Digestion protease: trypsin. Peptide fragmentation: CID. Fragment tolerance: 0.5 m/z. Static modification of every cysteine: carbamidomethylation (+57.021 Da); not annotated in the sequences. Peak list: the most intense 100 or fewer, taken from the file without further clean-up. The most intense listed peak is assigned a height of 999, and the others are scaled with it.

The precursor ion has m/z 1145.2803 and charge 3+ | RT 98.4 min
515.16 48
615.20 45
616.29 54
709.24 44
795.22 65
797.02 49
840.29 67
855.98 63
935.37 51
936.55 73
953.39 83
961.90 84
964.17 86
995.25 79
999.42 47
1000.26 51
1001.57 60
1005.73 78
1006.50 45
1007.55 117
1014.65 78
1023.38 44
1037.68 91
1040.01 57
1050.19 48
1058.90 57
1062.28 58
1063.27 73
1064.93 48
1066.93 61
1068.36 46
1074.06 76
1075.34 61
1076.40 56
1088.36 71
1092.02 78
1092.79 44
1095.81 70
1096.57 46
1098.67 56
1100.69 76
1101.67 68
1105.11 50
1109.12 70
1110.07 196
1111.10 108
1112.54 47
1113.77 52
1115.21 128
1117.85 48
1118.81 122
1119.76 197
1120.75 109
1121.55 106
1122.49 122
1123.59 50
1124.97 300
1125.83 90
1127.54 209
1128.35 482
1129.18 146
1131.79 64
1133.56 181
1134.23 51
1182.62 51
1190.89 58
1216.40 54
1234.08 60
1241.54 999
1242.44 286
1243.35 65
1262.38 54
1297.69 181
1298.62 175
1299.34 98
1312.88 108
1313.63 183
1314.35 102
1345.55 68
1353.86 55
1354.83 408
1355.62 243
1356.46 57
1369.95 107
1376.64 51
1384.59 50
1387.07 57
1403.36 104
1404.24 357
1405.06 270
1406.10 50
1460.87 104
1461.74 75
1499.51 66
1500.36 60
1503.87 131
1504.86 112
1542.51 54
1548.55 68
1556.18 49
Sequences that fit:
#1 LEGQSLVLIPLADLVNHSPLITAEDYAWEVK | 90%
Modifications: none
Formula: C158H249N37O48
Precursor mass error: +0.3 ppm
Precursor neutral mass: 3432.819 Da
What each peak is:
515.16 → b5
953.39 → b9
1100.69 → y19^2+
1241.54 → y22^2+
1297.69 → y23^2+
1404.24 → y25^2+
1503.87 → y27^2+